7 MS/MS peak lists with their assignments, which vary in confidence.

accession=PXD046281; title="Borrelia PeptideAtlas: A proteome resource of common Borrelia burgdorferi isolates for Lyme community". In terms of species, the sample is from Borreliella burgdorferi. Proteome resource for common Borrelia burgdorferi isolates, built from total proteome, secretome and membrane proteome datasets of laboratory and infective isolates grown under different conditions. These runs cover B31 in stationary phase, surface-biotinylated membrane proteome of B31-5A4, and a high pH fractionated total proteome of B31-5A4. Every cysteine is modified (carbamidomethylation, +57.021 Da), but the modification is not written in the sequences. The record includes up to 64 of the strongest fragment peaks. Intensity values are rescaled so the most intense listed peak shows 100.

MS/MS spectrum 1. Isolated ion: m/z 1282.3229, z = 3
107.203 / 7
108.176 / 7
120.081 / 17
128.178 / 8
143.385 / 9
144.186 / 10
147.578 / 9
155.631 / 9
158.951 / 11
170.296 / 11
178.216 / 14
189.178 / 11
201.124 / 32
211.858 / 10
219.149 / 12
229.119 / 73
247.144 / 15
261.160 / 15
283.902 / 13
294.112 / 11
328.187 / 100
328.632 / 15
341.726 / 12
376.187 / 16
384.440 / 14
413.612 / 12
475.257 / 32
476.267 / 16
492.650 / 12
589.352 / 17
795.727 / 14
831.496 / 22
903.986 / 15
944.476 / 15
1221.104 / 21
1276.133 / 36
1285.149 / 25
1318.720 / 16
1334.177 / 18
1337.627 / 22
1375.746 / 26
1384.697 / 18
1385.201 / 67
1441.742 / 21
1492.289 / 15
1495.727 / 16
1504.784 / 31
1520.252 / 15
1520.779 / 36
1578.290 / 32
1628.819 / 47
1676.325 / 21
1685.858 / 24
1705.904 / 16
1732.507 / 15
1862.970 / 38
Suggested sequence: no peptide assigned

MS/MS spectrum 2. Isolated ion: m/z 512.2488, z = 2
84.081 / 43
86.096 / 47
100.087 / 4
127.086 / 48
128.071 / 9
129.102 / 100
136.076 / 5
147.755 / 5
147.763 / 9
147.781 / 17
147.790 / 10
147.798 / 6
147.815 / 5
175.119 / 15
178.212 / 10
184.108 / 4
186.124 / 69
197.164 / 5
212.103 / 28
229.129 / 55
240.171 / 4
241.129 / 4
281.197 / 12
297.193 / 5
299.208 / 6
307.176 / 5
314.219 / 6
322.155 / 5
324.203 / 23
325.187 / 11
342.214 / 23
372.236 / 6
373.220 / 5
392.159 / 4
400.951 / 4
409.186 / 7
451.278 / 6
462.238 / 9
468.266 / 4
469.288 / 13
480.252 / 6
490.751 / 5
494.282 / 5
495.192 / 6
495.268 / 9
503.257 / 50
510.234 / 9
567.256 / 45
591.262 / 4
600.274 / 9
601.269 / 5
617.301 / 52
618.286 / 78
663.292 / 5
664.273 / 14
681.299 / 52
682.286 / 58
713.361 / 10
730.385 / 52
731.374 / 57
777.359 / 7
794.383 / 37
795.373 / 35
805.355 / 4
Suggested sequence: unidentified

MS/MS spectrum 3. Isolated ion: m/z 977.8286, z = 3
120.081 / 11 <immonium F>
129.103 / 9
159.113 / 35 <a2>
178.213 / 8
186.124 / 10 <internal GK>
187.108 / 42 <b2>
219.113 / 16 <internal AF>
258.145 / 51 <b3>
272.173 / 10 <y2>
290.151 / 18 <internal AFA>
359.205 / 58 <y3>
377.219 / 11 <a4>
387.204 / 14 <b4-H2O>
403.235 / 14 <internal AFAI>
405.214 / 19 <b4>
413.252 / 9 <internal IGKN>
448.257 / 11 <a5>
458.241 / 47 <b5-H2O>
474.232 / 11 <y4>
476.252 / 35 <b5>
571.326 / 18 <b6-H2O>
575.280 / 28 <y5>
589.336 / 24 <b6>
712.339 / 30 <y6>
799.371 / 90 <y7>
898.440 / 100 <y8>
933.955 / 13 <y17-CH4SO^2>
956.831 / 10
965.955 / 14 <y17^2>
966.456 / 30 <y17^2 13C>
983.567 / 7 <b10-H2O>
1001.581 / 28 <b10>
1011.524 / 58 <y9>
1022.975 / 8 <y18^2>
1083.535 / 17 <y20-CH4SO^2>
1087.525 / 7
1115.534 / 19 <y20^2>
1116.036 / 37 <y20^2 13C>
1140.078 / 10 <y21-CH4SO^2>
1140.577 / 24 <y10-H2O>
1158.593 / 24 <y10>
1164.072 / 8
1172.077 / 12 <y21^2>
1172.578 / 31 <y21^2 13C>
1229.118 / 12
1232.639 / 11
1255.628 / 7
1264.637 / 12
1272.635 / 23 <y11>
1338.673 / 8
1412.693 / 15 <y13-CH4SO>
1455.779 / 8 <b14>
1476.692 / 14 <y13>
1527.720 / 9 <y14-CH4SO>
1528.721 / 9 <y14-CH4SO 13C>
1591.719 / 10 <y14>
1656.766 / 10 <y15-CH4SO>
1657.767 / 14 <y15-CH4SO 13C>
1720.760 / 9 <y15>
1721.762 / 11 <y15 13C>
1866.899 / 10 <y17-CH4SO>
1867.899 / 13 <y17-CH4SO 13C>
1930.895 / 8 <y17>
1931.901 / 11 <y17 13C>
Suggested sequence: SVAFAIIGKNPIEDGM(ox)NFIVSHTDSPR - firm

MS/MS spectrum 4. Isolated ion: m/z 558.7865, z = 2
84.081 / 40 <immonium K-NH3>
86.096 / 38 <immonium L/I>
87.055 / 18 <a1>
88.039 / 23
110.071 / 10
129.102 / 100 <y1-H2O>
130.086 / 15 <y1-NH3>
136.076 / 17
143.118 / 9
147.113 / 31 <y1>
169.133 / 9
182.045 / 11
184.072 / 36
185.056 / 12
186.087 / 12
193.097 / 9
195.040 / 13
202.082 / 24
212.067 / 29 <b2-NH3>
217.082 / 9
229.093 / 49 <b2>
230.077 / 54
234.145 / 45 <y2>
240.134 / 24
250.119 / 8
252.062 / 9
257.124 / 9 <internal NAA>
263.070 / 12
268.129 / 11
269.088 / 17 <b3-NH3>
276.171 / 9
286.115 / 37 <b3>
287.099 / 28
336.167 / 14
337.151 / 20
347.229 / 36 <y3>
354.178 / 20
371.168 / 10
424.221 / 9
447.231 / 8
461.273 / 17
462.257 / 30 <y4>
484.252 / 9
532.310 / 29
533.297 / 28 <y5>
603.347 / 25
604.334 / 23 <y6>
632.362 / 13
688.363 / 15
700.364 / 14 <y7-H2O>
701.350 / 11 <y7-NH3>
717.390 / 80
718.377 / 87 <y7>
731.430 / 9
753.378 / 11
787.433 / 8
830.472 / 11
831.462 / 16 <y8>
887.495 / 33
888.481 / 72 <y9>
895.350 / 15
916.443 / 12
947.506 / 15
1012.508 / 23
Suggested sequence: NNGINAAN(deam)LSK - fair; alternatively NNGIN(deam)AANLSK - speculative
Localization is not certain.

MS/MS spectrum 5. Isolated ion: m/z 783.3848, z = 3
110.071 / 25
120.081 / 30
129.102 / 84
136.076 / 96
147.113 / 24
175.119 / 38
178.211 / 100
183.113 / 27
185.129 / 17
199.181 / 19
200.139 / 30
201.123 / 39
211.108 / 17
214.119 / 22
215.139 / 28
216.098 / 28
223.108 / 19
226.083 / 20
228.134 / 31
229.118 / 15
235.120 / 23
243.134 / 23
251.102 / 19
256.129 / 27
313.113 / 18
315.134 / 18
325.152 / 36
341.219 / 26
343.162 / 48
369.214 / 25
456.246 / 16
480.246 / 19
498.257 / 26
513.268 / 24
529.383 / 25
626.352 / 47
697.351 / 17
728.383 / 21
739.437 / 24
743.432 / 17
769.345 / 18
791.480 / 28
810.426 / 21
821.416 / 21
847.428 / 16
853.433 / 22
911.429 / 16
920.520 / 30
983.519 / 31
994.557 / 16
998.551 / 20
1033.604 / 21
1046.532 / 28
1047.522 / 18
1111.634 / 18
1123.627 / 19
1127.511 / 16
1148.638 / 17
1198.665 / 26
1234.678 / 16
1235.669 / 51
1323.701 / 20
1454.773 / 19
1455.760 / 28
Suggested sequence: none found

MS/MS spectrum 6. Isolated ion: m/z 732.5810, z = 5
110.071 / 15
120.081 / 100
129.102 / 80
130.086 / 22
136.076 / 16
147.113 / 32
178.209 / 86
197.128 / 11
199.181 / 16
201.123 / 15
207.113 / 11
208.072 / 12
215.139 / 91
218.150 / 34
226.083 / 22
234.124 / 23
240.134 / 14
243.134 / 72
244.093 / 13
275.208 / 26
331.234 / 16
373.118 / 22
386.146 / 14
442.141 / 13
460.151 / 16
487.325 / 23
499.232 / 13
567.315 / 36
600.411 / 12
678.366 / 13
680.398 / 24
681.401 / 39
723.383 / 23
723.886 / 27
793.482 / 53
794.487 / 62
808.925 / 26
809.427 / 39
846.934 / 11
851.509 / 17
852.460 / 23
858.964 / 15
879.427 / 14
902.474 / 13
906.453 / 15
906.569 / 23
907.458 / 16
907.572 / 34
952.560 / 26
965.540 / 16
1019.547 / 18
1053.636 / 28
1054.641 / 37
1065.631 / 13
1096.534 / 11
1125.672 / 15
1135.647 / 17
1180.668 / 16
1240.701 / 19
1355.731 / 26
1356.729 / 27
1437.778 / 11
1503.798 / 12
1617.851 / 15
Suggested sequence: unknown

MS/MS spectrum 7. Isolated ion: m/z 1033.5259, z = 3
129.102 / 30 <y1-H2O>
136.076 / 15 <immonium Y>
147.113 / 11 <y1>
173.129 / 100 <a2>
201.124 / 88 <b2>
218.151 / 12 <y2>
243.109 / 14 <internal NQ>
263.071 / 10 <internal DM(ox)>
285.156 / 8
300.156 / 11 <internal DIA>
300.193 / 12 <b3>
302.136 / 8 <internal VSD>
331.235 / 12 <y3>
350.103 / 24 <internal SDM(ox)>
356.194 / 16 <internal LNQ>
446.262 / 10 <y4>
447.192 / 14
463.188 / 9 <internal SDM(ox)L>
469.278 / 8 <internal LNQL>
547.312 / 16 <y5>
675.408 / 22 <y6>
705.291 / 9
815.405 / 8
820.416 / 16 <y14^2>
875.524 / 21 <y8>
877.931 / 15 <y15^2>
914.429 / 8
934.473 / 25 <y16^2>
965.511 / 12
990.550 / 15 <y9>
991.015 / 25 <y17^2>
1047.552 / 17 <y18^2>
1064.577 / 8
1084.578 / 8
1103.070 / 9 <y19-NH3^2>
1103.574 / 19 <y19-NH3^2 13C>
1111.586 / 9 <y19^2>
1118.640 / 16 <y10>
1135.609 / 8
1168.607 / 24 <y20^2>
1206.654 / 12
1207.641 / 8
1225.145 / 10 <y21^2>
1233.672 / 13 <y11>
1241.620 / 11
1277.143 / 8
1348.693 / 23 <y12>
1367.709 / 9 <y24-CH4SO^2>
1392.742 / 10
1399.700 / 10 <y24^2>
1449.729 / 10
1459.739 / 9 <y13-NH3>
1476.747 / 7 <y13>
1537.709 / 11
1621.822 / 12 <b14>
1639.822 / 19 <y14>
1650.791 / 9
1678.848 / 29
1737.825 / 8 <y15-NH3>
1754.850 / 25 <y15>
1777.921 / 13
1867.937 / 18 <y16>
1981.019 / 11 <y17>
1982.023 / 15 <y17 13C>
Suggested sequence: SIVSDM(ox)LNQLLLDYQDDKDSIKTDIAK picked at isotope +1 - firm